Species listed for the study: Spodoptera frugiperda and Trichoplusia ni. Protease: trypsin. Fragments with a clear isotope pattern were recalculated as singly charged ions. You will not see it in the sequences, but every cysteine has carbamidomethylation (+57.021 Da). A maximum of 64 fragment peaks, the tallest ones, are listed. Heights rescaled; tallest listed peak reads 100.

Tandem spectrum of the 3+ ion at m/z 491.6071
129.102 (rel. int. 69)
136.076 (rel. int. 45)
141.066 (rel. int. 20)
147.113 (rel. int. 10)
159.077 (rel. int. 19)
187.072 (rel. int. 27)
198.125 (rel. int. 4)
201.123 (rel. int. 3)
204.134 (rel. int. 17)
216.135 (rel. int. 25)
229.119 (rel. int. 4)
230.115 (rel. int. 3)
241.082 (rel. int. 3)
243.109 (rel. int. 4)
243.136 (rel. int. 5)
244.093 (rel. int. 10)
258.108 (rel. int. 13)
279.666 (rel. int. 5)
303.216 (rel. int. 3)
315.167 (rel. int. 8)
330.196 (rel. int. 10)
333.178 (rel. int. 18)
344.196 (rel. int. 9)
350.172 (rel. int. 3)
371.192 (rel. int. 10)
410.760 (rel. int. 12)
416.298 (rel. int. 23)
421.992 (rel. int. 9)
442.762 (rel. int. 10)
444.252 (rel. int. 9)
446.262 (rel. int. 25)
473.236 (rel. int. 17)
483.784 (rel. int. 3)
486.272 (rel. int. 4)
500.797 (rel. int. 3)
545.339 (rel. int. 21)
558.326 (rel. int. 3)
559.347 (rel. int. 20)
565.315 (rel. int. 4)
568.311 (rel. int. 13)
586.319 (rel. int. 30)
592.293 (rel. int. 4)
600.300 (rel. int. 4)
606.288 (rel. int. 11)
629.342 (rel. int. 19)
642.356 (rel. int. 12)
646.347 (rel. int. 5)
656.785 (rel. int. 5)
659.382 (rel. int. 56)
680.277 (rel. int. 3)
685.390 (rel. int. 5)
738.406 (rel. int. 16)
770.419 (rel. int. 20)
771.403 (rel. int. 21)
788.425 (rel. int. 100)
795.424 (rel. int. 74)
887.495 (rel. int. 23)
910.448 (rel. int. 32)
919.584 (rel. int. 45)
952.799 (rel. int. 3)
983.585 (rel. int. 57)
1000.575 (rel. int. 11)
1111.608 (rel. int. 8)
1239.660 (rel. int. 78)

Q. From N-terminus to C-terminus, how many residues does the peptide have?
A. A total of 12 residues.

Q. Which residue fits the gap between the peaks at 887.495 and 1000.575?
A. Measured gap 113.080 versus residue mass 113.084: a match to leucine or isoleucine (L/I).

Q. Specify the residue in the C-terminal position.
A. K, that is, lysine.

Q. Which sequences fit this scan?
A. SKQELVENEIRK 99%

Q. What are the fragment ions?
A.
788.425	y6
1239.660	y10-H2O
129.102	y1-H2O
659.382	y5
586.319	b5
216.135	b2
416.298	y3
887.495	y7
771.403	y6-NH3
545.339	y4
770.419	y6-H2O
629.342	y10^2
473.236	b4
568.311	b5-H2O
258.108	internal QE
642.356	y5-NH3
1000.575	y8
371.192	internal QEL
330.196	y5^2
147.113	y1
244.093	internal EN
444.252	y7^2
344.196	b3
1111.608	y9-H2O
685.390	b6
243.136	internal EL
565.315	y9^2
229.119	internal VE
198.125	b2-H2O
500.797	y8^2
201.123	internal VE-CO
230.115	internal QE-CO
303.216	y2
558.326	a5

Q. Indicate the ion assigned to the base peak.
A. The m/z 788.425 peak is y6, meaning the last 6 residues (ENEIRK), charge 1+.

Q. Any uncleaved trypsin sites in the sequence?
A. Uncut after K2 and R11; total 2.